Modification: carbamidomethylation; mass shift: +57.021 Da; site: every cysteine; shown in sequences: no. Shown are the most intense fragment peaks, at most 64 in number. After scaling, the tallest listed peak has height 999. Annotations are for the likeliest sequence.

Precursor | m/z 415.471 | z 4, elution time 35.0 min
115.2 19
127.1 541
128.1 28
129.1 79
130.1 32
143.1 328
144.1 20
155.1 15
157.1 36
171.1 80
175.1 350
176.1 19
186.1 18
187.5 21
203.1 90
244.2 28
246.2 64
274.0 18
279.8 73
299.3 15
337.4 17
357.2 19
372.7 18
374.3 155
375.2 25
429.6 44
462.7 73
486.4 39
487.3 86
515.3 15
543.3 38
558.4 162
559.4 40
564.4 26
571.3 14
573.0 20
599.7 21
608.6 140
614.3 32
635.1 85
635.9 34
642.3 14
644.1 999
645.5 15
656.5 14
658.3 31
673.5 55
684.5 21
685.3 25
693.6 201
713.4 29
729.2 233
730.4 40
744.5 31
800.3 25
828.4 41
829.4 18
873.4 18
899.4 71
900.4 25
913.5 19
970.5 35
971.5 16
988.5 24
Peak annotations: [(157.1, "y1-H2O"), (175.1, "y1 or a2"), (203.1, "b2"), (244.2, "y4++"), (279.8, "y5++"), (374.3, "y3"), (375.2, "y3 iso1"), (487.3, "y4"), (558.4, "y5"), (559.4, "y5 iso1"), (573.0, "y10++"), (608.6, "y11++"), (635.1, "y12-H2O++ or b13-NH3++"), (644.1, "y12++"), (673.5, "y6"), (693.6, "y13++"), (729.2, "y14++"), (744.5, "y7"), (873.4, "y8"), (970.5, "y9-H2O"), (971.5, "y9-H2O iso1"), (988.5, "y9")]
Top candidate: AMAVAARDEADALKAR - 0.99
Mods: none
Molecular formula: C68H119N23O23S
Monoisotopic mass: 1657.8570 Da
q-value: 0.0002
Precursor neutral mass: 1657.855 Da

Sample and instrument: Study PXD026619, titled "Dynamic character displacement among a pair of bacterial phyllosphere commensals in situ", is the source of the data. Organisms in this study: Rhizobium sp. Leaf68 and Sphingomonas sp. Leaf257. Proteolytic enzyme: trypsin. Instrument = Orbitrap Fusion; fragmentation = HCD. The fragment scans are low resolution (about ±0.5 m/z).